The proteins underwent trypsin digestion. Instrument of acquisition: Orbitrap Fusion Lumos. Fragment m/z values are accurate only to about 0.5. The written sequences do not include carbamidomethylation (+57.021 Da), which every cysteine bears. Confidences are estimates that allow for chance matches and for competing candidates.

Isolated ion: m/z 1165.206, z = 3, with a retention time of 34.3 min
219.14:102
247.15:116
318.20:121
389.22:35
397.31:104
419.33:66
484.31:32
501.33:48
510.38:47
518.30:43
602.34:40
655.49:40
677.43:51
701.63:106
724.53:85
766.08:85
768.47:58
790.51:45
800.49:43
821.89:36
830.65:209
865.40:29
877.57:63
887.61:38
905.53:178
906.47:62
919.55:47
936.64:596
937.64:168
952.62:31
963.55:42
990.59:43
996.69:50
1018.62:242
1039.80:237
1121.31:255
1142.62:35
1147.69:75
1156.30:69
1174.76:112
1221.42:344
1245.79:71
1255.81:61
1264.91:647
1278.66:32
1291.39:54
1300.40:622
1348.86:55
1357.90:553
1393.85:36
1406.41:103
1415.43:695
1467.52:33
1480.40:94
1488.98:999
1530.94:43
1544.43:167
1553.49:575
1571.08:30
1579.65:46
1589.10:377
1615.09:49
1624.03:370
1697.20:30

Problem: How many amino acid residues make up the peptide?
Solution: It contains 32 residues.

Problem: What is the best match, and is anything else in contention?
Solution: VFAAEFDDASLSYSESDEERAPNYVVTPTGAR 0.99

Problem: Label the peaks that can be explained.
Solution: 501.33: y5, 602.34: y6, 800.49: y8, 963.55: y9, 1174.76: y11, 1245.79: y12, 1530.94: y14, 766.08: y14++, 830.65: y15++, 1039.80: y19++, 1121.31: y20++, 1221.42: y22++, 1264.91: y23++, 1300.40: y24++, 1357.90: y25++, 905.53: y25+++, 1415.43: y26++, 1488.98: y27++, 1553.49: y28++, 1589.10: y29++, 247.15: b2, 318.20: b3, 389.22: b4, 518.30: b5, 484.31: y5-NH3, 1255.81: y23-H2O++, 1348.86: y25-H2O++, 1406.41: y26-H2O++, 1544.43: y28-H2O++, 877.57: b8-H2O, 219.14: a2, 701.63: y7 or y13++

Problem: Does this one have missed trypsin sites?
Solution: Cleavage did not occur after R20; the total is 1.

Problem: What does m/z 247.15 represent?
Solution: m/z 247.15 is assigned as b2, that is, the first 2 residues (VF), charge 1+.